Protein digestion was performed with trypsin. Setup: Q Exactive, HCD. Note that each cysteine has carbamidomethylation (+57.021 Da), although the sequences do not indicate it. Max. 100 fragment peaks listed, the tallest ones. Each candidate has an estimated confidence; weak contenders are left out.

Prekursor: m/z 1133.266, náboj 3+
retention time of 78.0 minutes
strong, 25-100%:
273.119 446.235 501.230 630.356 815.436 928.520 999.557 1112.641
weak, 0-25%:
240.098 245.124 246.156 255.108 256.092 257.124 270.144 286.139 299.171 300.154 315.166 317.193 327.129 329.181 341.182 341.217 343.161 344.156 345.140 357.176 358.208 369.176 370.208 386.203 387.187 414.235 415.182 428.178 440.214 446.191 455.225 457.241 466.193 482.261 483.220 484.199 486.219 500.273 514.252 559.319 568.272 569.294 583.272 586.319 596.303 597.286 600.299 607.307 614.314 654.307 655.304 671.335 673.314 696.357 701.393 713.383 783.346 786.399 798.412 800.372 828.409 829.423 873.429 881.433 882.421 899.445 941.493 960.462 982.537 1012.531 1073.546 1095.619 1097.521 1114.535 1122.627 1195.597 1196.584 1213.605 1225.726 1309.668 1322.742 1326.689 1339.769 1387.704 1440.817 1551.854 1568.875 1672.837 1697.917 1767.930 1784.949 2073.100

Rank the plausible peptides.
NSAIDIGEVTNVISSISEQTNLLALNAAIEAAR (high)

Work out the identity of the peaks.
999.56: y10+ | 1112.64: y11+ | 815.44: y8+ | 928.52: y9+ | 273.12: b3+ | 446.24: y4+ | 501.23: b5+ | 630.36: y6+ | 317.19: y3+ | 701.39: y7+ | 1339.77: y13+ | 559.32: y5+ | 1213.61: b12+ | 1225.73: y12+ | 1440.82: y14+ | 483.22: b5-H2O+ | 614.31: b6+ | 386.20: b4+ | 1784.95: y17+ | 246.16: y2+ | 899.45: b9+ | 800.37: b8+ | 315.17: internal VTN | 345.14: internal SEQ | 369.18: b4-NH3+ | 1196.58: b12-NH3+ | 1568.88: y15+ | 255.11: b3-H2O+ | 484.20: b5-NH3+ | 597.29: b6-NH3+ | 387.19: internal SAID | 300.15: internal AID | 245.12: a3+ | 596.30: b6-H2O+ | 1326.69: b13+ | 329.18: internal TNL | 882.42: b9-NH3+ | 982.54: y10-NH3+ | 1767.93: y17-NH3+ | 783.35: b8-NH3+ | 256.09: b3-NH3+ | 1114.54: b11+ | 327.13: internal SEQ-H2O | 370.21: internal ALNA | 671.34: b7+ | 798.41: y8-NH3+ | 286.14: internal DIG | 415.18: internal DIGE | 1095.62: y11-NH3+ | 414.24: internal VTNV | 1551.85: y15-NH3+ | 586.32: a6+ | 1309.67: b13-NH3+ | 1697.92: y16+ | 1195.60: b12-H2O+ | 299.17: internal ALN | 881.43: b9-H2O+ | 654.31: b7-NH3+ | 446.19: internal SEQT | 457.24: internal QTNL | 358.21: a4+ | 257.12: internal NAA | 341.22: internal NLL | 344.16: internal QTN | 1322.74: y13-NH3+

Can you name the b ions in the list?
b3, b4, b5, b6, b7, b8, b9, b11, b12 and b13.

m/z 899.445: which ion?
mz=899.445; ion=b9+; description=the first 9 residues (NSAIDIGEV), charge 1+